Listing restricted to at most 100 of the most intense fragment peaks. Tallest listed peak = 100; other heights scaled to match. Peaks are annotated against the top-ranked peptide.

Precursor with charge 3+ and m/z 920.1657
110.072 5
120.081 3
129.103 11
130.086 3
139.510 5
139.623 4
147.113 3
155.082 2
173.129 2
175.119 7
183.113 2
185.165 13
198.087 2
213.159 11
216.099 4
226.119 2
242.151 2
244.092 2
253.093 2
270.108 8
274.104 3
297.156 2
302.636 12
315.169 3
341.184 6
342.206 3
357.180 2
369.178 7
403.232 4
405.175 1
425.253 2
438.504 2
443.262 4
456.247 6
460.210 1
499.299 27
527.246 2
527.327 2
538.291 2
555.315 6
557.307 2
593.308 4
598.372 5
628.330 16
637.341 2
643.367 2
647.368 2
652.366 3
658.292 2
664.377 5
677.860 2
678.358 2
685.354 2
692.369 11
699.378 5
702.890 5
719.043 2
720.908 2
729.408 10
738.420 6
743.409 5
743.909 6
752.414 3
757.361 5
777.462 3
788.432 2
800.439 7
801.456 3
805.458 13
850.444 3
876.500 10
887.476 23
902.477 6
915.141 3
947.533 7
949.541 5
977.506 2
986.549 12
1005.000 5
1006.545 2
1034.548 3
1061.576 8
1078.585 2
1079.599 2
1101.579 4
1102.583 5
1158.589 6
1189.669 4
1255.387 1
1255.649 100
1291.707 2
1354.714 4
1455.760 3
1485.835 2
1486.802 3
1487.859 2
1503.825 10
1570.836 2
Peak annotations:
* 175.119 = y1 +R
* 499.299 = y5
* 598.372 = y6 +V
* 729.408 = y7 +M
* 800.439 = y8 +A
* 887.476 = y9 +S
* 986.549 = y10 +V
* 1101.579 = y11 +D
* 1158.589 = y12 +G
* 1255.649 = y13 +P
* 628.330 = y13^2
* 1354.714 = y14 +V
* 677.860 = y14^2
* 1455.760 = y15 +T
* 977.506 = y20^2
* 1102.583 = y22^2 +HI
* 213.159 = b2 +VL
* 342.206 = b3 +E
* 456.247 = b4 +N
* 555.315 = b5 +V
* 692.369 = b6 +H
* 805.458 = b7 +I
* 403.232 = b7^2
* 876.500 = b8 +A
* 947.533 = b9 +A
* 1061.576 = b10 +N
* 1189.669 = b11 +K
* 652.366 = b12^2 +N
* 702.890 = b13^2 +T
* 1503.825 = b14 +V
* 752.414 = b14^2
* 538.291 = b5-17
* 788.432 = b7-17
* 1485.835 = b14-18
* 1486.802 = b14-17
* 743.409 = b14-18^2
* 743.909 = b14-17^2
* 1006.545 = b20-18^2
* 185.165 = a2
* 664.377 = a6
* 777.462 = a7
* 155.082 = int(PG)
* 198.087 = int(NT-18)
* 216.099 = int(NT)
* 244.092 = int(EN)
* 270.108 = int(PGD)
* 297.156 = int(NTV-18)
* 315.169 = int(NTV)
* 357.180 = int(LEN)
* 369.178 = int(VPGD)
* 443.262 = int(KNTV)
* 527.246 = int(PGDVSA)
* 110.072 = imm. H
* 678.358 = y14^2 13C
Peptide: VLENVHIAANKNTVPGDVSAMVPGGIR (prob. 99%)
Molecular formula: C119H200N36O37S | Error: +5.7 ppm | Bond coverage: 22 of 26 | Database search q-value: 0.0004 | Protein's organism: Brachypodium distachyon | Precursor neutral mass: 2757.475 Da

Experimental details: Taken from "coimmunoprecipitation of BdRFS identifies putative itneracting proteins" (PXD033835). Species of origin: Brachypodium distachyon. Conditions of this sample: material: leaf; health: healthy; extract: co-immunoprecipitation eluate, in-gel trypsin digest. Protease for the digest: trypsin. Fragment spectra were generated by HCD and measured on Q Exactive HF.